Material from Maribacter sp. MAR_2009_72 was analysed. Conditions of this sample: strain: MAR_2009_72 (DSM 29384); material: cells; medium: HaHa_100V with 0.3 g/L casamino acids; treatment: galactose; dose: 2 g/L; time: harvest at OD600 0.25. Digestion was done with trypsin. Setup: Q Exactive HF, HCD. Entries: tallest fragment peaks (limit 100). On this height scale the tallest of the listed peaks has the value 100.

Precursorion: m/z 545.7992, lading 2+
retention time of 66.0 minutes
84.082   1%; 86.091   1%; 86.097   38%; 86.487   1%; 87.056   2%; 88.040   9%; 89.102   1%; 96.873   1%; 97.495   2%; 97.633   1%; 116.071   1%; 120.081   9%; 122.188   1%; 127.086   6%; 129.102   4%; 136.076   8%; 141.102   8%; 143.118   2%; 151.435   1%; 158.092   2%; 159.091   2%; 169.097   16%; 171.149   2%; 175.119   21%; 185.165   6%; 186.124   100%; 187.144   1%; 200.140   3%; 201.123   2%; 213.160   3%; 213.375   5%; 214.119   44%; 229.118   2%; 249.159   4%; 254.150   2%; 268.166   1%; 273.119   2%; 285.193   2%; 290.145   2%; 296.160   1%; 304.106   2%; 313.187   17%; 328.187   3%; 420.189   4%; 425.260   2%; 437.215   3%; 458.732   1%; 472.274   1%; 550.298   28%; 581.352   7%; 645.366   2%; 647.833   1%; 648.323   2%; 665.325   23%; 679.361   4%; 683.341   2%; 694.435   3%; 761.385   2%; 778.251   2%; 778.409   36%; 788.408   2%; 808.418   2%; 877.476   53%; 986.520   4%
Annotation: 175.119 y1 +R, 290.145 y2 +D, 437.215 y3 +F, 550.298 y4 +I, 665.325 y5 +D, 778.409 y6 +I, 877.476 y7 +V, 214.119 b2 +NV, 313.187 b3 +V, 158.092 y1-17, 273.119 y2-17, 420.189 y3-17, 761.385 y6-17, 296.160 b3-17, 87.056 a1, 186.124 a2, 285.193 a3, 185.165 internal-VI-28, 201.123 internal-ID-28, 213.160 internal-VI, 229.118 internal-ID, 328.187 internal-VID, 86.097 immonium L/I, 88.040 immonium D, 120.081 immonium F
Possible identities:
1. NVVIDIFDR (confidence 99%)
Monoisotopic mass: 1089.5819 Da | Precursor mass error: +1.8 ppm | Intensity explained: 78% | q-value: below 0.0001 | Observed mass: 1089.584 Da | Residues the ladder does not order: N1-V2